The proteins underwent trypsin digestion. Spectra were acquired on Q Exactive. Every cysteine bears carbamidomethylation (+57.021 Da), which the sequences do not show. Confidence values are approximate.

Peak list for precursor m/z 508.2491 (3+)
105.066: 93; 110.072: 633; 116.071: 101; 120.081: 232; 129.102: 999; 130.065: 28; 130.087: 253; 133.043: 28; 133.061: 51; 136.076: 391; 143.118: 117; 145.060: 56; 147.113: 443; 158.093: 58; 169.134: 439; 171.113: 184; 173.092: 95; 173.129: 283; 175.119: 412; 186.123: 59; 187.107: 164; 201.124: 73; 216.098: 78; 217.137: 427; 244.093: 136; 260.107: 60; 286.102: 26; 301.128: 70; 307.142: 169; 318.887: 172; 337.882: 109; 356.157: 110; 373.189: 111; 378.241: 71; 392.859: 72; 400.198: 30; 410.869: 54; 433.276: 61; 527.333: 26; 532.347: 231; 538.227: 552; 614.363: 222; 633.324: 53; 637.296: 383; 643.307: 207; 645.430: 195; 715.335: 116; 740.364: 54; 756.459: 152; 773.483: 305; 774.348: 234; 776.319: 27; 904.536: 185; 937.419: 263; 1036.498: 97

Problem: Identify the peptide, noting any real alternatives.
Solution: LGSQTVYHVGSSCK
Assignment confidence: firm, 99%
Other contenders: none in contention

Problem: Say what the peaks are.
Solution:
* 129.102 = y1-H2O
* 110.072 = immonium H
* 538.227 = y5
* 147.113 = y1
* 136.076 = immonium Y
* 637.296 = y6
* 937.419 = y8
* 130.087 = y1-NH3
* 774.348 = y7
* 171.113 = b2
* 307.142 = y2
* 143.118 = a2
* 1036.498 = y9
* 400.198 = int(VYH)
* 133.043 = immonium C(cam)

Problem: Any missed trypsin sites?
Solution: No site was missed.

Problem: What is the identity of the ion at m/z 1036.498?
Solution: The m/z 1036.498 peak is y9, meaning the last 9 residues (VYHVGSSCK), charge 1+.

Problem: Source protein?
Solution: Probable fatty acyl-CoA reductase 4 (FAR4, Q9LXN3), residues 329 to 342 (not unique: other genes encoding it, 5).